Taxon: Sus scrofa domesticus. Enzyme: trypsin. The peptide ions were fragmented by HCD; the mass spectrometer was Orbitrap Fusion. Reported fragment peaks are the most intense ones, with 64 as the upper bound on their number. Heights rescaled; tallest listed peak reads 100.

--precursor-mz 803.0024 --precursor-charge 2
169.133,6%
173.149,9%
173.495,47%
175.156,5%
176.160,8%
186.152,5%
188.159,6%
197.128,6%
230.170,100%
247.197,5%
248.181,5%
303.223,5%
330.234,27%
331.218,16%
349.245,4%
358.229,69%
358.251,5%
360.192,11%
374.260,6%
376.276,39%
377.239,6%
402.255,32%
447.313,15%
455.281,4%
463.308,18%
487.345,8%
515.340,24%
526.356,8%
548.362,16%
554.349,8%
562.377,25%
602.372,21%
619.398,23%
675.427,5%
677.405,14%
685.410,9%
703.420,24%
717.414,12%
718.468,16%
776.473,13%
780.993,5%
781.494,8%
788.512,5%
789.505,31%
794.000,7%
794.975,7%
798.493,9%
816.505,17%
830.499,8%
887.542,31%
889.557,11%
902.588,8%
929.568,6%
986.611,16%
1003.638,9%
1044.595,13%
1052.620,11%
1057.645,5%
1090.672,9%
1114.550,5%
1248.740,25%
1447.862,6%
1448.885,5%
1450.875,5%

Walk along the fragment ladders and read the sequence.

A precursor at m/z 803.0024 with charge 2+ means a neutral mass of 1603.990 Da.

y series from the C-terminal end, starting value H2O + H+ (19.018):
y1 376.276: +357.258 = K(+229.16)
y2 447.313: +71.037 = A
y3 548.362: +101.049 = T
y4 619.398: +71.036 = A
y5 718.468: +99.070 = V
y6 789.505: +71.037 = A
y7 902.588: +113.083 = L/I
y8 1003.638: +101.050 = T
y9 1090.672: +87.034 = S
End of the y ladder to MH+: 514.33 = a gap that fits E + R, or V + W, after taking off the terminal +229.16 (order open)

With a proton (1.007) as the starting point, the b ladder from the N-terminus reads:
b1 331.218: +330.211 = T with the terminal +229.16
b2 402.255: +71.037 = A
b3 515.340: +113.085 = L/I
b4 602.372: +87.032 = S
b5 703.420: +101.048 = T
b6 816.505: +113.085 = L/I
b7 887.542: +71.037 = A
b8 986.611: +99.069 = V
b9 1057.645: +71.034 = A
Subtract the last b ion from the whole peptide (MH+, less water): 529.34 = a gap, left open

The peptide in the match is (+229.16)-TALSTIAVATAK(+229.16), at 1603.991 Da by calculation. Caveat: nothing in these steps tells L from I.

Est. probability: 99%
Annotation: tag ion at 230.170, a(1)+ at 303.223, b(1)+ at 331.218, a(2)+ at 374.260, y(1)+ at 376.276, b(2)+ at 402.255, y(2)+ at 447.313, a(3)+ at 487.345, b(3)+ at 515.340, y(3)+ at 548.362, b(4)+ at 602.372, y(4)+ at 619.398, a(5)+ at 675.427, b(5)-H2O+ at 685.410, b(5)+ at 703.420, y(5)+ at 718.468, a(6)+ at 788.512, y(6)+ at 789.505, precursor-H2O++ at 794.000, b(6)-H2O+ at 798.493, b(6)+ at 816.505, b(7)+ at 887.542, y(7)+ at 902.588, b(8)+ at 986.611, y(8)+ at 1003.638, b(9)+ at 1057.645, y(9)+ at 1090.672
Looks chimeric with: (+229.16)-QPVYIVDVSK(+229.16) [z=2] - b(2)+ at 455.281, y(2)+ at 463.308, b(3)+ at 554.349, y(3)+ at 562.377, y(4)+ at 677.405, b(4)+ at 717.414, y(5)+ at 776.473, b(5)+ at 830.499, y(6)+ at 889.557, b(6)+ at 929.568, b(7)+ at 1044.595, y(7)+ at 1052.620, y(9)+ at 1248.740